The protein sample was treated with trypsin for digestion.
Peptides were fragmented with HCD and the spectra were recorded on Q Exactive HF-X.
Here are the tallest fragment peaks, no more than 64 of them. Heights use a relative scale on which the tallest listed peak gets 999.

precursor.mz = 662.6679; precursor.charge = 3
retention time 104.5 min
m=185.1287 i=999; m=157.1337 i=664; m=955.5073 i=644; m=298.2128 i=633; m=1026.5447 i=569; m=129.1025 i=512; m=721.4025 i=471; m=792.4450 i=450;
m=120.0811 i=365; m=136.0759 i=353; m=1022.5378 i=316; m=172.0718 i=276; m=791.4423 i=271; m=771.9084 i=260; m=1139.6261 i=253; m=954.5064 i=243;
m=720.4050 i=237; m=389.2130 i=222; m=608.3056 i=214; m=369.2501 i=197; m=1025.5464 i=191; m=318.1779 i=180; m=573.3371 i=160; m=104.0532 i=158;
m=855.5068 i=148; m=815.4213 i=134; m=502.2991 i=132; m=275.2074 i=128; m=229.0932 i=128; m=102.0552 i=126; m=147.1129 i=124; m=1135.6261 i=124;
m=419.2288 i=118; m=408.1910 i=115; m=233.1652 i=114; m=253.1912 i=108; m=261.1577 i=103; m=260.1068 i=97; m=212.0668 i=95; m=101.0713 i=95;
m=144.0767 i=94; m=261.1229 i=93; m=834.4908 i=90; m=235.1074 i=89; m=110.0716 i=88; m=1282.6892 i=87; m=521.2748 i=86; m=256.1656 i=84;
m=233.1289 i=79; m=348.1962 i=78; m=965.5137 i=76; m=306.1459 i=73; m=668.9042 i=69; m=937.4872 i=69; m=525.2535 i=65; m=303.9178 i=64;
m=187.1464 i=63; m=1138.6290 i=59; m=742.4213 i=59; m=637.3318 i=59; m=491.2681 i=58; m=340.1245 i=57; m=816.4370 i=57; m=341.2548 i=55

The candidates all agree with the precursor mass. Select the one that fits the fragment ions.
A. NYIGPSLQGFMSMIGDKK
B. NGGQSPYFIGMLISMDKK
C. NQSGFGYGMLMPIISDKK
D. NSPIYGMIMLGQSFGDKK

Answer: B
Ion types: b and y; matched: 2 for A, 12 for B, 2 for C and 2 for D.

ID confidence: secure, 99%
Peak labels:
101.07  Q immonium
104.05  M immonium
120.08  F immonium
129.10  y1-H2O
136.08  Y immonium
144.08  a2
147.11  y1
172.07  b2
212.07  b3-NH3
229.09  b3
275.21  y2
340.12  b4-NH3
408.19  internal-PYF
521.27  y4
608.31  y5
771.91  y13²⁺
815.42  y14²⁺
965.51  y8
1022.54  y9
1135.63  y10
1282.69  y11
Another precursor seems to contribute: ALLAYAFALAGNK (2+, m/z 661.88): b2 185.13, y2 261.16, b3 298.21, y3 318.18, b4 369.25, y4 389.21, y5 502.30, y6 573.34, y7 720.41, y8 791.44, y9 954.51, y10 1025.55, y11 1138.63